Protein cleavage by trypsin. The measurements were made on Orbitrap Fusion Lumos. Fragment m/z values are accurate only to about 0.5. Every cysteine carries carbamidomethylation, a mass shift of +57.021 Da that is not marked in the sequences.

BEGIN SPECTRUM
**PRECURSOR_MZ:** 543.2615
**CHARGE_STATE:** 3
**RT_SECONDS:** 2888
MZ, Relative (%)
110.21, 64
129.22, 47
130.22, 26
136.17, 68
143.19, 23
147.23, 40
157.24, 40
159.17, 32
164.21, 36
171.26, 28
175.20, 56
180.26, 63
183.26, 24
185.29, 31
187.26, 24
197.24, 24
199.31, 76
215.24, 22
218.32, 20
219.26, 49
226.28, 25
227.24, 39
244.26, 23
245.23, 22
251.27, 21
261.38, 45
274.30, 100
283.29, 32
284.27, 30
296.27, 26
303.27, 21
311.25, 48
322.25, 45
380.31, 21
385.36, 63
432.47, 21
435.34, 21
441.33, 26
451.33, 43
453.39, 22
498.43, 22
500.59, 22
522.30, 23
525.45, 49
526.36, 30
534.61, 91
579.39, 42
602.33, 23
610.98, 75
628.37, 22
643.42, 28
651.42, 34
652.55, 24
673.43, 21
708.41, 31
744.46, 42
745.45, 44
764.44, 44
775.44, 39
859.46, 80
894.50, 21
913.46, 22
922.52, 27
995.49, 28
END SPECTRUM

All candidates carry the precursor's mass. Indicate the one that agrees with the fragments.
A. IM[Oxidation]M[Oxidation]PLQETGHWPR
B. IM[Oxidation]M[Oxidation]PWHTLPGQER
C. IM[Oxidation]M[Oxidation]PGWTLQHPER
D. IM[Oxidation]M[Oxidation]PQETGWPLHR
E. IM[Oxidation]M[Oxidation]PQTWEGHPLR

E, sequence IM[Oxidation]M[Oxidation]PQTWEGHPLR.

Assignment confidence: 99%
Fragment assignments:
m/z 110.21: immonium H
m/z 157.24: y1-H2O
m/z 159.17: immonium W
m/z 175.20: y1
m/z 261.38: b2
m/z 380.31: a3
m/z 385.36: y3
m/z 498.43: y8 2+
m/z 522.30: y4
m/z 525.45: b8 2+
m/z 579.39: y5
m/z 610.98: y10 2+
m/z 708.41: y6
m/z 894.50: y7
m/z 995.49: y8